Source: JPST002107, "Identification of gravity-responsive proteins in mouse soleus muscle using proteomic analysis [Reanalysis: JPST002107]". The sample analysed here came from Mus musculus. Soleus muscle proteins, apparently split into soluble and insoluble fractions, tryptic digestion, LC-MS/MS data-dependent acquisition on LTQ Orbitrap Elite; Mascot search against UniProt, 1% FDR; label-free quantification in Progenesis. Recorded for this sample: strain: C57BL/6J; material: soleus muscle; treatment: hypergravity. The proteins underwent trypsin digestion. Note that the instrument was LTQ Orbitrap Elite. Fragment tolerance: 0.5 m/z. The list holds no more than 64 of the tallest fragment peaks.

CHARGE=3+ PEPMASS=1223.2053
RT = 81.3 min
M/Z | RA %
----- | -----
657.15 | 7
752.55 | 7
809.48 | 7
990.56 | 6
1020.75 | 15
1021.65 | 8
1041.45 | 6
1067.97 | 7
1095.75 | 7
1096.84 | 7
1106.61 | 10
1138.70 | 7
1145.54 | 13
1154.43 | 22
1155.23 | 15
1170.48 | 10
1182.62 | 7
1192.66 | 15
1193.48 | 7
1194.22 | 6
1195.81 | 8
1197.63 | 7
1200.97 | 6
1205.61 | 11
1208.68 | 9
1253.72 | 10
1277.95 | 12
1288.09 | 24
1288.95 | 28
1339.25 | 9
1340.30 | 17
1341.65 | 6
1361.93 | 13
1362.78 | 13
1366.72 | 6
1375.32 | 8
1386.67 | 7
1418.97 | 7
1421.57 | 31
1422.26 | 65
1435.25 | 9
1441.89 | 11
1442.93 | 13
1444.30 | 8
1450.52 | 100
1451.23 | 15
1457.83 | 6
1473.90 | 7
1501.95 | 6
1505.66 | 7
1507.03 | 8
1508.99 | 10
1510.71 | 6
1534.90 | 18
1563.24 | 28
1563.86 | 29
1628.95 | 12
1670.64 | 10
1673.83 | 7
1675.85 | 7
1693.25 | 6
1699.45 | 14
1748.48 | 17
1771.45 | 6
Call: GSQGSQGPAGPP(ox)GPP(ox)GPP(ox)GPP(ox)GVSGGGYDFGFEGDFYR
Probability: 25%
Next best: -
Ions assigned: y28++ (1421.57) | y22++ (1154.43) | b34++ (1534.90) | y19++ (1020.75) | b19 (1628.95) | b32++ (1441.89) | b28++ (1208.68) | y15 (1673.83) | b10-H2O (809.48) | y23++ (1182.62) | y5 (657.15) | b24++ (1041.45) | y8 (990.56)